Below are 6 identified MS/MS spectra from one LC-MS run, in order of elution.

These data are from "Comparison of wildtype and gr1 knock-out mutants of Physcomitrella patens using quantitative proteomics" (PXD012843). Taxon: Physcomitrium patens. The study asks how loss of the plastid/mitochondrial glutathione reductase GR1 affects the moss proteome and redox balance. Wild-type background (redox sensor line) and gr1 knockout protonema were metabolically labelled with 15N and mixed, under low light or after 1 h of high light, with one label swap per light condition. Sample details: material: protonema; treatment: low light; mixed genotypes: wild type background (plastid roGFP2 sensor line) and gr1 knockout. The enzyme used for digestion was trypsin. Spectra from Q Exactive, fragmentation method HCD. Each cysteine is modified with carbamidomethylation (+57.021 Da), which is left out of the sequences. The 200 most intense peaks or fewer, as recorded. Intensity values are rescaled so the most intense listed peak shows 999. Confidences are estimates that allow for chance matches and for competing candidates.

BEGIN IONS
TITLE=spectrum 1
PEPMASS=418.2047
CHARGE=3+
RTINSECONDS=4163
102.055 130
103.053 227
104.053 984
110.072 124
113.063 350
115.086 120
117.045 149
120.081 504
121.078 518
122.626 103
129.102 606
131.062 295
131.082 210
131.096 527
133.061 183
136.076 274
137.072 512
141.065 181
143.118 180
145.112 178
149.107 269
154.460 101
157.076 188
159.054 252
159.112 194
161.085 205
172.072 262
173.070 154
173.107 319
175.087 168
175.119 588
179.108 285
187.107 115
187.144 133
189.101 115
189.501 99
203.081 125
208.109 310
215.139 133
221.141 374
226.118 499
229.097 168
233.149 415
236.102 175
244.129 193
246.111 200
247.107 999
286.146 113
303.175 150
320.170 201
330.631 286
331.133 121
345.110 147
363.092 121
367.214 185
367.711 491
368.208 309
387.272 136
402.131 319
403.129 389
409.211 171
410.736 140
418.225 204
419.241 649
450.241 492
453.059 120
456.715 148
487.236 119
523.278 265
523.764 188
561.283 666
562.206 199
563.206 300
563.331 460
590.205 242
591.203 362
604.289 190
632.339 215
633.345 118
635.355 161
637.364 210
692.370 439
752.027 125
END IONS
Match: MGEDKEIFQR, very strong
Modifications: none
Precursor error: +0.4 ppm
Bond coverage: 7 of 9
Protein match: Eukaryotic translation initiation factor 3 subunit A (LOC112277869, A0A2K1ICN3)
Residues: 749-758
Peaks accounted for:
imm. M 104.053
y9^2 561.283
y1 175.119
imm. F 120.081
y3 450.241
y4 563.331
y5 692.370
y8-H2O^2 523.764
y2 303.175
y6^2 410.736
imm. E 102.055
y2-NH3 286.146

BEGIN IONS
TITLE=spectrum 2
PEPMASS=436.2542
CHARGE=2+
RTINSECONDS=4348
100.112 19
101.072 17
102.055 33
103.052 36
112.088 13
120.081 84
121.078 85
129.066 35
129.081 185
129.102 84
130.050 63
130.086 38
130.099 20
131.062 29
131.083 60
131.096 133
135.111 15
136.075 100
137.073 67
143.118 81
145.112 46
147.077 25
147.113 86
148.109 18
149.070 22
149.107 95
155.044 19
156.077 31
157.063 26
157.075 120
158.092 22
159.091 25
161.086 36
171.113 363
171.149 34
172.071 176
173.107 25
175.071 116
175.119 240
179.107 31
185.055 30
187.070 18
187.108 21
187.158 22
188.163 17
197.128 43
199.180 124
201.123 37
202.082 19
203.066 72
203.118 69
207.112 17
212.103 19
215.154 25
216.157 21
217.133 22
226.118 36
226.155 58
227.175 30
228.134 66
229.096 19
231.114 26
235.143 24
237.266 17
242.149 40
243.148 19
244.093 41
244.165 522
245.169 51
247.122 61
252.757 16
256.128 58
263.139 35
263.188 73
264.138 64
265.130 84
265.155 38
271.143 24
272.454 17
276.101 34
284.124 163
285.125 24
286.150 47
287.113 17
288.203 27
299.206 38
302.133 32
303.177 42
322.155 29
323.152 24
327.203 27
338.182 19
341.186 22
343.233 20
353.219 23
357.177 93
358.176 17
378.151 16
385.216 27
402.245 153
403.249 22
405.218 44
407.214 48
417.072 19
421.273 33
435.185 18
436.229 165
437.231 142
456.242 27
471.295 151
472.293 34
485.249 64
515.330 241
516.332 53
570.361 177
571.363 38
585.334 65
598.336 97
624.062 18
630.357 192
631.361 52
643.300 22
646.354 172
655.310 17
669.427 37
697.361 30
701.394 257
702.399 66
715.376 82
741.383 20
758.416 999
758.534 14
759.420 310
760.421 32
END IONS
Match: IGADIVQR, very strong
Modifications: none
Precursor error: +1.8 ppm
Bond coverage: 7 of 7
Peaks accounted for:
y7 758.416
b2 171.113
y7 isotope 759.420
y6 701.394
y4 515.330
y1 175.119
y5 630.357
y3 402.245
b4 357.177
a2 143.118
y6 isotope 702.399
y4 isotope 516.332
y5 isotope 631.361
y2-NH3 286.150
y2 303.177
GAD internal 244.093
b3 242.149
y7 2nd isotope 760.421
y3-NH3 385.216
DIVQ internal 456.242
y1-NH3 158.092
y3 isotope 403.249
y7-NH3 741.383
imm. Q 101.072
imm. R-NH3 112.088

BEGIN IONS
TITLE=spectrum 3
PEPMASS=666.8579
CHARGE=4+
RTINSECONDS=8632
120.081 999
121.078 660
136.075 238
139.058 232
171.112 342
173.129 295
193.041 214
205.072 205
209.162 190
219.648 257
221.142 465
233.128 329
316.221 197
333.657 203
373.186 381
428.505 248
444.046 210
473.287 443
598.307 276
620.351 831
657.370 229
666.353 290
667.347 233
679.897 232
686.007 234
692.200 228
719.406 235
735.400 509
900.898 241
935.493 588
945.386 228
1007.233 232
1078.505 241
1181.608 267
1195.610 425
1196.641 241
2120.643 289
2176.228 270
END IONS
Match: ISKKEEIAPTPFQPYSEVFGLQR, strong
Modifications: none
Precursor error: +2.5 ppm
Bond coverage: 6 of 22
Peaks accounted for:
imm. F 120.081
y5 620.351
y8 935.493
b13^2 735.400
y4 473.287
y10 1195.610
PFQ internal 373.186
GL internal 171.112
a2 173.129
y10^2 598.307
b21^2 1181.608
imm. Y 136.075
y6 719.406

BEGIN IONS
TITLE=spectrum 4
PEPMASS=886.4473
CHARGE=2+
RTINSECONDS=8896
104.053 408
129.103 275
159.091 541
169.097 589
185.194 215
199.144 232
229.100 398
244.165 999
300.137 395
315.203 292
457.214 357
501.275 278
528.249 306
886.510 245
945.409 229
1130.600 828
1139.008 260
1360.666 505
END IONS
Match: APMIDNPAYQGIWAPK, strong
Modifications: none
Precursor error: +2.1 ppm
Bond coverage: 6 of 15
Protein match: Calnexin (LOC112279926, A0A2K1KUN5)
Residues: 333-348
Peaks accounted for:
y2 244.165
y10 1130.600
b2 169.097
imm. W 159.091
imm. M 104.053
PM internal 229.100
b3 300.137
PMID internal 457.214
b5 528.249
y3 315.203
y1-H2O 129.103

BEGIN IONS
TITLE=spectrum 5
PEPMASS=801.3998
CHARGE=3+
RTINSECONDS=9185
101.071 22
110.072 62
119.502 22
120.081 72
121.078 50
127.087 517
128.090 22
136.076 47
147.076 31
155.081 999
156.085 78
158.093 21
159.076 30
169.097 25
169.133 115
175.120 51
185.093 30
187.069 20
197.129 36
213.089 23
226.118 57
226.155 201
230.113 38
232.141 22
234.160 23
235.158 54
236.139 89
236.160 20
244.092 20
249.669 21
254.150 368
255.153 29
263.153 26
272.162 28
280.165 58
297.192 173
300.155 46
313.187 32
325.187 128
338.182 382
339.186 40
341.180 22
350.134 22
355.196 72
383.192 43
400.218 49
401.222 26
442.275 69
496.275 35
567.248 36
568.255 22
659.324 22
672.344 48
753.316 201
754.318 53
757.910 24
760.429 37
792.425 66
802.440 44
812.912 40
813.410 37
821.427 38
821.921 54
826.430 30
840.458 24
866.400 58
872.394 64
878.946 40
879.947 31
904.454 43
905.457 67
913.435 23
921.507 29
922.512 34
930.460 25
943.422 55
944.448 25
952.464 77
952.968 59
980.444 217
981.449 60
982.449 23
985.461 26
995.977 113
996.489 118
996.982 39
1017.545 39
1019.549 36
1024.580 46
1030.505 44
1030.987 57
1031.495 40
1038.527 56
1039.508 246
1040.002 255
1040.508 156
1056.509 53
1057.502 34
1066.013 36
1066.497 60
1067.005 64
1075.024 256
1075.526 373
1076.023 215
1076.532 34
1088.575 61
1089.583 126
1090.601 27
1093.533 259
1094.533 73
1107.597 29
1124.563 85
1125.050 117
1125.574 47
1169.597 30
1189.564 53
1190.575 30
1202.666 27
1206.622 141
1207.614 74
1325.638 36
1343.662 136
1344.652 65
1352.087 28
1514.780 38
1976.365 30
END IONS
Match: GPVASSFDQGLHIINIGENDYR, very strong
Modifications: none
Precursor error: +4.7 ppm
Bond coverage: 16 of 21
Peaks accounted for:
b2 155.081
a2 127.087
y2 338.182
y9-H2O 1075.526
b3 254.150
y9 1093.533
y19^2 1075.024
y18^2 isotope 1040.002
y18^2 1039.508
y8 980.444
a3 226.155
y6 753.316
a4 297.192
y18^2 2nd isotope 1040.508
y10 1206.622
y11 1343.662
b4 325.187
PV-CO internal 169.133
y17^2 995.977
b3-H2O 236.139
y20^2 1124.563
b2 isotope 156.085
y16^2 952.464
y9 isotope 1094.533
imm. F 120.081
PVAS internal 355.196
b9-NH3 872.394
y19-NH3^2 isotope 1067.005
imm. H 110.072
y19-NH3^2 1066.497
y8 isotope 981.449
y16^2 isotope 952.968
y7 866.400
y18-NH3^2 1030.987
y6 isotope 754.318
y10-NH3 1189.564
y1 175.120
y11^2 672.344
imm. Y 136.076
IGE internal 300.155
y18-H2O^2 1030.505
y18-NH3^2 isotope 1031.495
y2 isotope 339.186
y14-NH3^2 812.912
y15^2 878.946
y14^2 821.427
y14-NH3^2 isotope 813.410
y11-H2O 1325.638
y4 567.248
y19-H2O^2 1066.013
PV internal 197.129
y9-H2O isotope 1076.532
AS internal 159.076
y10-NH3 isotope 1190.575
b3 isotope 255.153
y8 2nd isotope 982.449
imm. Q 101.071
y4 isotope 568.255
SFD internal 350.134
a2 isotope 128.090
y1-NH3 158.093
DQ internal 244.092

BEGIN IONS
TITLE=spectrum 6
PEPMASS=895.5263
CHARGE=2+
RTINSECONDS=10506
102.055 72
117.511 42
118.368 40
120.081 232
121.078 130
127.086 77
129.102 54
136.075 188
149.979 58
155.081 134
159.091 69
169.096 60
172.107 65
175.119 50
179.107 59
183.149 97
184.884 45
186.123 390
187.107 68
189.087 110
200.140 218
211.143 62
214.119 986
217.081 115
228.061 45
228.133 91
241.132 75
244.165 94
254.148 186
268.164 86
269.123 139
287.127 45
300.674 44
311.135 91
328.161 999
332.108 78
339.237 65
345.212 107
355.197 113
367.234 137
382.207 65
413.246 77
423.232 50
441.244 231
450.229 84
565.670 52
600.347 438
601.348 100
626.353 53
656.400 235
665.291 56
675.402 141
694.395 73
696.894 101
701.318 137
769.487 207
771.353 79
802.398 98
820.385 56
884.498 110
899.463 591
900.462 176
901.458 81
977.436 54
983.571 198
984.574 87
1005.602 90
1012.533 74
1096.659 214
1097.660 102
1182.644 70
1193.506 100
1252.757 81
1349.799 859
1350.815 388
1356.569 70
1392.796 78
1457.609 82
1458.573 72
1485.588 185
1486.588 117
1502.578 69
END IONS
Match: NVNLPGVIVDLPTITPK, very strong
Modifications: none
Precursor error: +1.7 ppm
Bond coverage: 11 of 16
Protein match: Pyruvate kinase (PHYPA_031193, A0A2K1I9U4)
Residues: 180-196
Peaks accounted for:
b3 328.161
b2 214.119
y13 1349.799
a2 186.123
y6 656.400
b4 441.244
NL-CO internal 200.140
y10 1096.659
y7 769.487
y9 983.571
PGV internal 254.148
y13^2 675.402
LPGV internal 367.234
PG internal 155.081
y8 884.498
y3 345.212
y10 isotope 1097.660
LP-CO internal 183.149
y2 244.165
b3-NH3 311.135
NL internal 228.133
y9 isotope 984.574
LPG internal 268.164
y12 1252.757
PG-CO internal 127.086
b7 694.395
NLPG internal 382.207
LP internal 211.143
y1-H2O 129.102
b4-H2O 423.232